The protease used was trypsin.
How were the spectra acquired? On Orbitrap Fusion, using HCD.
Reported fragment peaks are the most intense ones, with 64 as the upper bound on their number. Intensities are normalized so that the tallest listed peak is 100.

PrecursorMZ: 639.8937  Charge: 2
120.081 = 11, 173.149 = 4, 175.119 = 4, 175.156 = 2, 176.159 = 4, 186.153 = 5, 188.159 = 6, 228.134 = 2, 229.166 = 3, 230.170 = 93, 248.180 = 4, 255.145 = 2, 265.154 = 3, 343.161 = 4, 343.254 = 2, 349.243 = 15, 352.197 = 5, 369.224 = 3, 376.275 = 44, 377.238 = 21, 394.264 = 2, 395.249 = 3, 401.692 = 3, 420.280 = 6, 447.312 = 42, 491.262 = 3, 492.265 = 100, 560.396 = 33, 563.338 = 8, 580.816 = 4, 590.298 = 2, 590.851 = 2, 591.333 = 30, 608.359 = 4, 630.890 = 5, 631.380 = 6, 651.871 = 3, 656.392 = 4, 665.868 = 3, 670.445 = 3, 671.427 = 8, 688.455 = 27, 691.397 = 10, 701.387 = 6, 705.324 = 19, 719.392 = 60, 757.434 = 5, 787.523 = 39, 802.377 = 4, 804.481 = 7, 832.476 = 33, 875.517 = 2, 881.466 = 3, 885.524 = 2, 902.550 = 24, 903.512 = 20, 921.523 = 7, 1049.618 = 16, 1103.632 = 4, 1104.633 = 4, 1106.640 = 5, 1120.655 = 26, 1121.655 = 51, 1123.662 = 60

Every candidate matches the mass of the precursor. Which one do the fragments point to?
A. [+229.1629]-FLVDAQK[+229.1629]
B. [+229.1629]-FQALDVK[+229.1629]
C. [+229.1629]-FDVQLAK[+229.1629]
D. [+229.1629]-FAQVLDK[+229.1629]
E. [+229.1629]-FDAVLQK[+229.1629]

Option: C; peptide: [+229.1629]-FDVQLAK[+229.1629].

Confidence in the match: confident
Ion assignments: F immonium 120.08, int(VQ) 228.13, tag ion 230.17, int(DVQ) 343.16, a1 349.24, y1 376.28, b1 377.24, y5++ 394.26, y2 447.31, b2 492.27, y3 560.40, a3 563.34, b3 591.33, parent-H2O++ 630.89, parent-NH3++ 631.38, y4-H2O 670.45, y4-NH3 671.43, y4 688.46, a4 691.40, b4-H2O 701.39, b4 719.39, y5 787.52, a5 804.48, b5 832.48, a6 875.52, y6-NH3 885.52, y6 902.55, b6 903.51